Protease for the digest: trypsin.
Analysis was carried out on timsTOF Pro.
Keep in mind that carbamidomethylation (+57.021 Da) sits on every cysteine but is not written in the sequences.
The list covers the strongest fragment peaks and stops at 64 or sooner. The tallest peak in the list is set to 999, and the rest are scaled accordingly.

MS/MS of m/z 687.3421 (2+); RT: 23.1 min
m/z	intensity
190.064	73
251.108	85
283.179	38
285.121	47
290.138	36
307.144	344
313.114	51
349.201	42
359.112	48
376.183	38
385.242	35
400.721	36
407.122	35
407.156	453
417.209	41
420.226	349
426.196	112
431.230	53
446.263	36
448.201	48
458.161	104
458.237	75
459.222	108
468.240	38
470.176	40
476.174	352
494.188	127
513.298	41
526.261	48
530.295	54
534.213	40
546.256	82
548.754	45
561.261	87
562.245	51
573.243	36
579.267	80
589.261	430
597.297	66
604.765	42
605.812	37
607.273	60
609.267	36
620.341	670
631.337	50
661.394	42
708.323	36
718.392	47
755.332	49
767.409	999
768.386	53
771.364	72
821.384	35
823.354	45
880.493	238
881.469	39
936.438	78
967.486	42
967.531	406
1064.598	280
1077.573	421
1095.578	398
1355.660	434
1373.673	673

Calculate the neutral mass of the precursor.
1372.670 Da, found by subtracting 1.00728 from the m/z and multiplying the difference by 2.

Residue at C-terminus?
Lysine (K)

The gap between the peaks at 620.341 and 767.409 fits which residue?
The residue mass of phenylalanine (F) is 147.068, which matches the gap of 147.068.

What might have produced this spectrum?
YDQSIFSILCK
Confidence: 0.99

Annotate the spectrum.
a2 251.108, y2 307.144, b3 407.156, y3 420.226, b4-H2O 476.174, b4 494.188, b5-H2O 589.261, y10-NH3²⁺ 597.297, y10²⁺ 605.812, b5 607.273, y5 620.341, y6 767.409, b7-H2O 823.354, y7 880.493, b8-H2O 936.438, y8 967.531, y9-H2O 1077.573, y9 1095.578, p 1373.673

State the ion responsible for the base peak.
At m/z 767.409: y6, corresponding to the last 6 residues (FSILCK), charge 1+.